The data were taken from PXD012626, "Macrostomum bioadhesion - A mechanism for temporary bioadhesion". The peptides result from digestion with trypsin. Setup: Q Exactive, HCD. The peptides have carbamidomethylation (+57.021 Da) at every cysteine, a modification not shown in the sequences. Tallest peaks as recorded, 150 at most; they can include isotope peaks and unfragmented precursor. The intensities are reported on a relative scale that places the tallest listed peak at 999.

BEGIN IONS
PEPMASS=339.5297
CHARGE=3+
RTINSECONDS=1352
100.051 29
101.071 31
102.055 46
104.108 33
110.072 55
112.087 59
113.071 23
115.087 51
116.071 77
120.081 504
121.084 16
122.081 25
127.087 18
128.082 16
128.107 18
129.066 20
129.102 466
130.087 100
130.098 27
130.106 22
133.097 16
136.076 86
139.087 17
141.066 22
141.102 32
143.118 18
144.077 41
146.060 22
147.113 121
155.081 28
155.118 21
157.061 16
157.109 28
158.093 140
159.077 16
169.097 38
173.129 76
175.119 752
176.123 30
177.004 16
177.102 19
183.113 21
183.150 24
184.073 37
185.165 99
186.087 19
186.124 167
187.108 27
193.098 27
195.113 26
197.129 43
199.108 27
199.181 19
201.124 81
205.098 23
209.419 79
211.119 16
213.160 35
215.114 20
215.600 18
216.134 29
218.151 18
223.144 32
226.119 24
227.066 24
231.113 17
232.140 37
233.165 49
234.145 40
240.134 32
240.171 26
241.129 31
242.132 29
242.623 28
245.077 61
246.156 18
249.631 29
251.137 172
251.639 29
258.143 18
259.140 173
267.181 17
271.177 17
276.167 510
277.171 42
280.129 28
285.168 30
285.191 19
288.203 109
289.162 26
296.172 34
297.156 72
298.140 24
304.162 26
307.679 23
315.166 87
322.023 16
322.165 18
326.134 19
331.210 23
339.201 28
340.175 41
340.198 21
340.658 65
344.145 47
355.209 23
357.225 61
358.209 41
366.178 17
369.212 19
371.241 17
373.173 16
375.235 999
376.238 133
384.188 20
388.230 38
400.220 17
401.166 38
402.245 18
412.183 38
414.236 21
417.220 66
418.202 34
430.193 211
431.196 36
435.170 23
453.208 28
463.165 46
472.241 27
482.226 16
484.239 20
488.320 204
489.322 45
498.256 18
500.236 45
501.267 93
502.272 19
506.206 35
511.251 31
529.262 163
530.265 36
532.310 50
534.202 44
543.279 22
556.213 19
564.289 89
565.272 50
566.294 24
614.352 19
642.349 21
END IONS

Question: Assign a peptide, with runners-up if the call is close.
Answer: GKEDVLVTR - 0.99

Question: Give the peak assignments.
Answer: 175.119 y1, 276.167 y2, 375.235 y3, 488.320 y4, 186.124 b2, 315.166 b3, 430.193 b4, 215.600 b4^2, 529.262 b5, 642.349 b6, 157.109 y1-H2O, 158.093 y1-NH3, 259.140 y2-NH3, 357.225 y3-H2O, 358.209 y3-NH3, 285.191 y5-H2O^2, 169.097 b2-NH3, 297.156 b3-H2O, 298.140 b3-NH3, 412.183 b4-H2O, 511.251 b5-H2O, 501.267 a5, 614.352 a6, 173.129 internal VT-CO, 183.113 internal VT-H2O, 185.165 internal VL-CO, 201.124 internal VT, 213.160 internal VL, 227.066 internal ED-H2O, 240.134 internal KE-H2O, 245.077 internal ED, 258.143 internal KE, 326.134 internal EDV-H2O, 344.145 internal EDV, 373.173 internal KED, 472.241 internal KEDV, 102.055 immonium E, 112.087 immonium R-NH3, 176.123 y1+i, 277.171 y2+i, 376.238 y3+i, 431.196 b4+i, 489.322 y4+i, 502.272 a5+i, 530.265 b5+i

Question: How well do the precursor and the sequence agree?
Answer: Calc. m/z 339.5293, error +1.0 ppm.

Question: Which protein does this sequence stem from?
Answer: rRNA 2'-O-methyltransferase fibrillarin (BOX15_Mlig001519g3, A0A267FMC5), residues 101 to 109 (not unique: other genes encoding it, 2).

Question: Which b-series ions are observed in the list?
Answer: b2, b3, b4, b5 and b6.

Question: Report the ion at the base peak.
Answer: Assignment for m/z 375.235: y3, i.e. the last 3 residues (VTR), charge 1+.